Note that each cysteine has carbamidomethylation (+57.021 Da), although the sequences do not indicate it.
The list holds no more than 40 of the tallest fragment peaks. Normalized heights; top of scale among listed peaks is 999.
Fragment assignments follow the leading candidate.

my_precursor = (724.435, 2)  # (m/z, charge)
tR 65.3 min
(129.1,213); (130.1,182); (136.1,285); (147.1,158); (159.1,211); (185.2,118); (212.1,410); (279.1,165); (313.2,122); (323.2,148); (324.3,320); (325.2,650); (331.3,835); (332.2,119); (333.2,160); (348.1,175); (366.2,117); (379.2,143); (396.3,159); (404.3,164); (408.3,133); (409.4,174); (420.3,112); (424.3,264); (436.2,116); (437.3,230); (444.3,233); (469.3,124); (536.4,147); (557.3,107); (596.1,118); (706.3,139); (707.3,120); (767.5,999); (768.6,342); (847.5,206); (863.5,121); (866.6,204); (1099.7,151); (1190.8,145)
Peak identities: 147.1 (y1) | 331.3 (y3) | 444.3 (y4) | 557.3 (y5) | 767.5 (y7) | 866.6 (y8) | 1190.8 (y11) | 596.1 (y11^2) | 129.1 (b2) | 469.3 (b5) | 313.2 (y3-18) | 1099.7 (b11-18) | 863.5 (a9) | 768.6 (y7 isotope)
Leading candidate: GAEPNLVPLLLPSK
Confidence: 99%
PTMs: none | Formula: C67H114N16O19 | Calculated mass: 1446.8446 Da | Backbone bonds with an ion: 9 of 13 | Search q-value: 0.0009 | Protein: 50S ribosomal protein L2, putative (Tb05.27M3.500, Q57Z57) | Protein positions: 280-293 | Organism: Trypanosoma brucei | Measured neutral mass: 1446.855 Da | Residues whose order the peaks leave open: G1-A2, P4-N5, P8-L9, P12-S13

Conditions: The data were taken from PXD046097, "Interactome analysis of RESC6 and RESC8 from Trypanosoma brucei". Material from Trypanosoma brucei was analysed. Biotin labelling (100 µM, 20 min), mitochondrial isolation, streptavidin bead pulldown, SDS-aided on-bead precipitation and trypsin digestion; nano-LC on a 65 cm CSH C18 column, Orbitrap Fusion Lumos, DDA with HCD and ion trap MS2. Sample details: strain: procyclic form 29-13; material: mitochondrial extract; extract: streptavidin pulldown of biotinylated proteins; genotype: RESC8-TurboID, RESC14 RNAi. The proteins were cleaved with trypsin. Spectra were recorded on Orbitrap Fusion Lumos using HCD fragmentation. Fragment masses are of low resolution, good to about 0.5 m/z.